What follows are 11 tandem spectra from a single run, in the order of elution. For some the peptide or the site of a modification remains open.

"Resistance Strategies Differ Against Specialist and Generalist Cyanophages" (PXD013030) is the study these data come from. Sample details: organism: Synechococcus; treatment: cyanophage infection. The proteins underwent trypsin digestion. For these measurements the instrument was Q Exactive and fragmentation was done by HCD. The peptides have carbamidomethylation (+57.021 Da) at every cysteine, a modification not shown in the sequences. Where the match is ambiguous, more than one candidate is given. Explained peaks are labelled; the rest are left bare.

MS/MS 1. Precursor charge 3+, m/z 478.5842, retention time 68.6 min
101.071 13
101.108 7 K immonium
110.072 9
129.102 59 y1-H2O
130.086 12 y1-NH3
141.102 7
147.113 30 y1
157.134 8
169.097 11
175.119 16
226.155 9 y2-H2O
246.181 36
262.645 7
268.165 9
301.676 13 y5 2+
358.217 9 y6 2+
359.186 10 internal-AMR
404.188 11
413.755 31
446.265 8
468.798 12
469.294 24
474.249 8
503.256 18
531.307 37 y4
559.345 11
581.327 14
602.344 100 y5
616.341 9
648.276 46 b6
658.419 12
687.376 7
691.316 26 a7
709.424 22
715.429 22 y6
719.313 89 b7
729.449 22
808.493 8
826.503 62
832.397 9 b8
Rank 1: RMESSGAIAMRPK
Chance of being right: 90%

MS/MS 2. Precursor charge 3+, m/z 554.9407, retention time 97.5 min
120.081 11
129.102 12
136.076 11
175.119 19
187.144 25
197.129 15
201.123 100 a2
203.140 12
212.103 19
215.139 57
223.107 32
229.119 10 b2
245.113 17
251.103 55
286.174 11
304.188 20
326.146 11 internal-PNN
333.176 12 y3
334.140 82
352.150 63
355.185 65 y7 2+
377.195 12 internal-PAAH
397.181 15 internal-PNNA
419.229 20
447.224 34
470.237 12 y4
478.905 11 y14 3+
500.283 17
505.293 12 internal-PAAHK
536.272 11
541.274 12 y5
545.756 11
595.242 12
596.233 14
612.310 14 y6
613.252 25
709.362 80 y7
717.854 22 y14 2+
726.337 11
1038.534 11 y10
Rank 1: DLPNNASEIPAAHKGE
Chance of being right: 90%

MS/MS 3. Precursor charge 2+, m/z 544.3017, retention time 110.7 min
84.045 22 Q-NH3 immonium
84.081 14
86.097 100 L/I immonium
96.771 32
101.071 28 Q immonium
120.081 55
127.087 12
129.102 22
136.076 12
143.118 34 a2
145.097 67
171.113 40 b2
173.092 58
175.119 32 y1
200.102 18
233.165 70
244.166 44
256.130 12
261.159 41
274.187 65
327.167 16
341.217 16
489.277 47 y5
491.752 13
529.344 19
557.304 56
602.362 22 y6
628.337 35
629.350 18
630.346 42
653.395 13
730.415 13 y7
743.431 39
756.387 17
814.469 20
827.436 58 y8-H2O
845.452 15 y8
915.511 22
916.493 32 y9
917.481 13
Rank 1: VAADQLGSLGR as its M+1 isotope
Chance of being right: 99%

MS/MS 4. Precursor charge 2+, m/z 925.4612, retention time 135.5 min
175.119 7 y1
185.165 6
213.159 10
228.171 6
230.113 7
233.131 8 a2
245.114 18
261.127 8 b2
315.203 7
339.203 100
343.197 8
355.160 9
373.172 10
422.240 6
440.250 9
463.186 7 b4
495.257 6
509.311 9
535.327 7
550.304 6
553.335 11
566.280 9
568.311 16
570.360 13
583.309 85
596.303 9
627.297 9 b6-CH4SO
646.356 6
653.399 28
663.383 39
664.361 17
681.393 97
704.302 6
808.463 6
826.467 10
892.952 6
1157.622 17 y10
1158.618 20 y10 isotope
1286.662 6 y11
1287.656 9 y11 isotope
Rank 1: M[+15.9949]LSDVEPLEAESLKDR as its M+2 isotope
Chance of being right: 75%

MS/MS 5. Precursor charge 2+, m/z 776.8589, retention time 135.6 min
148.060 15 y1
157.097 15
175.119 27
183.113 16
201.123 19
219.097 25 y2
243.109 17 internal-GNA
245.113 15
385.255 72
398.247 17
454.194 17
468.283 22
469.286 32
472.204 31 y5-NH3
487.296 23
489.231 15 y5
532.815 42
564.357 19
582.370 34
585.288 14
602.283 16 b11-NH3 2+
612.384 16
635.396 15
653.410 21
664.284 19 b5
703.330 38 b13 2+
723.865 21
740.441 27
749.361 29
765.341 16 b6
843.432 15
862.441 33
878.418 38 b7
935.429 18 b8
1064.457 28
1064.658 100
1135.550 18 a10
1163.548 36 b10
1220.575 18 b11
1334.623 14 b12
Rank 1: RECFATLGEVGNAE
Chance of being right: 99%

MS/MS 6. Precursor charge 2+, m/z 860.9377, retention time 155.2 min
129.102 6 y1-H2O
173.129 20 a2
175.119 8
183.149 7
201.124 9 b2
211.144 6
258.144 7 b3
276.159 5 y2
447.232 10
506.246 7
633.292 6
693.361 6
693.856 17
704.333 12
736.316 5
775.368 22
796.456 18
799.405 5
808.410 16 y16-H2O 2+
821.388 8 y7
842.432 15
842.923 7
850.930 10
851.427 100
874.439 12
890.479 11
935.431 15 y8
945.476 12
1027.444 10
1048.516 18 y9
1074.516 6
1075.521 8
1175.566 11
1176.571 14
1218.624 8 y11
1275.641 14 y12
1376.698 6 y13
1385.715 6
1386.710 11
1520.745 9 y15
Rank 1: SIGSTGGLLNSAE[+14.0157]TE[+14.0157]EK
Chance of being right: 70%
Other candidates: SIGSTGGLLNSAETE[+14.0157]E[+14.0157]K (10%); SIGSTGGLLNSAE[+14.0157]TEE[+14.0157]K (5%)

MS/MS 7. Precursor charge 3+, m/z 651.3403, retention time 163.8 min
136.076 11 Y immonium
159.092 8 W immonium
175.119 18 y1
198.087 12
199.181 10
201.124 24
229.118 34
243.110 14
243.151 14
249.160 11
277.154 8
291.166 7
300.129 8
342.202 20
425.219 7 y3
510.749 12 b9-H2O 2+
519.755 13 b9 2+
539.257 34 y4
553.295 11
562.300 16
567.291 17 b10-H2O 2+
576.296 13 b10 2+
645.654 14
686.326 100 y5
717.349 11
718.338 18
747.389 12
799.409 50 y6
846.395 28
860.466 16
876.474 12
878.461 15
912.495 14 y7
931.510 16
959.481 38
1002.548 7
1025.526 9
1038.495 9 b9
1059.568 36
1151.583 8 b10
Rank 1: IGEHKEWGTLIFNYSR as its M+2 isotope
Chance of being right: 90%

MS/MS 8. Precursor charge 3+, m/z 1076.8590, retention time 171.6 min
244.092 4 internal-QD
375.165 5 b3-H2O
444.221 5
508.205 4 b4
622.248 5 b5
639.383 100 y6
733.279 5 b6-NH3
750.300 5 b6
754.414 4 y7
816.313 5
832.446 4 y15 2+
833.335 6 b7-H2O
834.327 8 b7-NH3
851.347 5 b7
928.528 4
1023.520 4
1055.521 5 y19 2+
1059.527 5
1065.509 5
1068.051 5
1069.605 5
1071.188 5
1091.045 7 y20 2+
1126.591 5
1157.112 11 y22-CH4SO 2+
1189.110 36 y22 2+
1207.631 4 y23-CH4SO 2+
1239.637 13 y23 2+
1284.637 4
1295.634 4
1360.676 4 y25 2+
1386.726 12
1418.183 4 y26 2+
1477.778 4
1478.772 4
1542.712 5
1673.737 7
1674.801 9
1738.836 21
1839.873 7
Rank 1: YTQDNQTPVAEM[+15.9949]AVQ[+0.9840]IEGLRPDDPPGQLK as its M+1 isotope
Chance of being right: 90%

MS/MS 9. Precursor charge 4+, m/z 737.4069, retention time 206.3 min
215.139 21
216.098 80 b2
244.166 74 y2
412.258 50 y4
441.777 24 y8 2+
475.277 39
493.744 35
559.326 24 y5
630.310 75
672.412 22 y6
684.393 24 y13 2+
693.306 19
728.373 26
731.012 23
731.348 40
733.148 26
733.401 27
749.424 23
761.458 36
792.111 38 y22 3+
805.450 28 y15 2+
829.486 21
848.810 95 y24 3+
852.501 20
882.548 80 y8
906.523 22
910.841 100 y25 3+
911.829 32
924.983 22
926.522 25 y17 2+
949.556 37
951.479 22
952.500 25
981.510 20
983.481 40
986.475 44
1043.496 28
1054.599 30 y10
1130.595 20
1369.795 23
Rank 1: TNWGIGHSIKEILEGQKGDPLLFPAPK as its M+1 isotope
Chance of being right: 90%

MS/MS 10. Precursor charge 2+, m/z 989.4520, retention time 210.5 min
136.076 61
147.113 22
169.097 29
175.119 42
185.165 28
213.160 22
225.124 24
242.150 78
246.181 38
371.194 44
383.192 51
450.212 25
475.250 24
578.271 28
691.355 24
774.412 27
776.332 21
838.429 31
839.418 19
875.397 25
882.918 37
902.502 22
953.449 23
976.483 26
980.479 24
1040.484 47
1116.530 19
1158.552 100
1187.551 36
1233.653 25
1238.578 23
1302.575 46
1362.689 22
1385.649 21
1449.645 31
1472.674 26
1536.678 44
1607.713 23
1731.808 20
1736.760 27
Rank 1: unknown

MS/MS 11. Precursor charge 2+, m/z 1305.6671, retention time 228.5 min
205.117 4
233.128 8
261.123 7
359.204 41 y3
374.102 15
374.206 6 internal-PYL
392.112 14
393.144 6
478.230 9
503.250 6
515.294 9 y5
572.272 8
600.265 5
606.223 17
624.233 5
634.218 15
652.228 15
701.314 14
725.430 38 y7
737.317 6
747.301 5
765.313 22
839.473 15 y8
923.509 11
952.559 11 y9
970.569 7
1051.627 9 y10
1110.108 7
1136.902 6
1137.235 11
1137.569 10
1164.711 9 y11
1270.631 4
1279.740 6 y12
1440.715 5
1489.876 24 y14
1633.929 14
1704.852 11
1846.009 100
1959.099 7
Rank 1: EDMPYLPDGTPIDIVLNPLGVPSR as its M+2 isotope
Chance of being right: 45%
Other candidates: EDMPYLPDGTPLDIVLNPLGVPSR as its M+2 isotope (45%)